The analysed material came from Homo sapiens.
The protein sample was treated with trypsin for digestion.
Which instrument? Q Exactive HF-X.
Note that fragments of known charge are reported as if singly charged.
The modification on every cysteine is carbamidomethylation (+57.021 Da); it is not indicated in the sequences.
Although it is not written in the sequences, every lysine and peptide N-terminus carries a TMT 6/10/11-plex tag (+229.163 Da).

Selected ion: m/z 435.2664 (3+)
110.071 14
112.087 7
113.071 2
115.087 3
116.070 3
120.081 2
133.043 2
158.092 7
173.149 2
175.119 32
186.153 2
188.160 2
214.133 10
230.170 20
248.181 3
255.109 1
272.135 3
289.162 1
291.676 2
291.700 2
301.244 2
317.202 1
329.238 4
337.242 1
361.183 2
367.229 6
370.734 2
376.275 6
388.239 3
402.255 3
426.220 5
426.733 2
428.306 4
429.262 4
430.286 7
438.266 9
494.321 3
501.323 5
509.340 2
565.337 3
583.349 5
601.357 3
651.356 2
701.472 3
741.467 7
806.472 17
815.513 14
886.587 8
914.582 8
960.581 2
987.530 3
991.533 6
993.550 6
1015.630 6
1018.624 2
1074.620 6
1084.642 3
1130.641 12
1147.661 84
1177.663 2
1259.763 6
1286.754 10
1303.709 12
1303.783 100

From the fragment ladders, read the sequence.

The precursor sits at m/z 435.2664 with charge 3+, so the neutral mass is 1302.777 Da.

The y-ion series, read from the C-terminus, with a start of 19.018 (water plus a proton):
y1 175.119: +156.101 = R
y2 289.162: +114.043 = N
y 960.581: +671.419 = a gap, not read here
Between the last y ion and the whole peptide (MH+): 343.20 = N with the terminal +229.16

With a proton (1.007) as the starting point, the b ladder from the N-terminus reads:
b2 701.472: +700.465 = maybe K(+229.16) + N, after taking off the terminal +229.16; order not shown
b3 815.513: +114.041 = N
b4 914.582: +99.069 = V
b5 1015.630: +101.048 = T
Last b ion to MH+ minus water: 270.14 = maybe N + R; order not shown

b 701.472 plus y 960.581 differs from the neutral mass plus two protons by 357.26 = K(+229.16)

Peptide: NKNVTNR | calculated mass: 1302.777 Da.

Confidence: 99%
Marked peaks:
- 175.119: y1
- 289.162: y2
- 960.581: y6
- 701.472: b2
- 815.513: b3
- 914.582: b4
- 1015.630: b5
- 565.337: b6^2
- 158.092: y1-17
- 272.135: y2-17
- 886.587: a4
- 429.262: precursor-18^3
- 1303.783: precursor
- 112.087: Imm-R-17
- 230.170: intact tag